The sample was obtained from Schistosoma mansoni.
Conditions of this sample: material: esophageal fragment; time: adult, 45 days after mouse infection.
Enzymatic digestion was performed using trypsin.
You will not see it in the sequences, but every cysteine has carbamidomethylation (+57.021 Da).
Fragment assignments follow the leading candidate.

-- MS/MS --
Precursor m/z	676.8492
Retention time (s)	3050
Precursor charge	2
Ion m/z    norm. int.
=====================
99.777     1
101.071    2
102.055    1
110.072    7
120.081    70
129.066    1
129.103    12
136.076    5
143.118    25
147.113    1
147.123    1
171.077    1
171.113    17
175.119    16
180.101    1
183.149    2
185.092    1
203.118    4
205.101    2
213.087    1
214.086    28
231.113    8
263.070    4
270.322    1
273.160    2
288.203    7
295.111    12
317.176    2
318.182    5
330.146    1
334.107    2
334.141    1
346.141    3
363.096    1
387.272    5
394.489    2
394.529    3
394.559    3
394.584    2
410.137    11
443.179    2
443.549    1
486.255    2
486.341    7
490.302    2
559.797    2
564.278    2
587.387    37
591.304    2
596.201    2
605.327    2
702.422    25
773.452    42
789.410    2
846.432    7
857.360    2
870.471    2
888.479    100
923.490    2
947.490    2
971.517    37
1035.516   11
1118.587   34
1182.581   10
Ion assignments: {"175.119": "y1", "288.203": "y2", "387.272": "y3", "486.341": "y4", "587.387": "y5", "702.422": "y6", "773.452": "y7", "888.479": "y8", "1035.516": "y9", "1182.581": "y10", "171.113": "b2", "318.182": "b3", "870.471": "y8-18", "971.517": "y9-64", "1118.587": "y10-64", "143.118": "a2", "263.070": "int. M[Oxidation]D", "295.111": "int. FM[Oxidation]", "334.107": "int. M[Oxidation]DA", "410.137": "int. FM[Oxidation]D", "120.081": "imm. F"}
Sequence: AVFM[Oxidation]DADTVVLR [confident]
Mods: oxidation on M4
Calculated monoisotopic mass: 1351.6806 Da
Explained intensity: 78%
Bond coverage: 10 of 11
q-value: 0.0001
Protein: glycogenin glucosyltransferase (A0A3Q0KC44)
Position in protein: 97-108
Protein's organism: Schistosoma mansoni
Precursor neutral mass: 1351.684 Da
Stretches of unproven order: A1-V2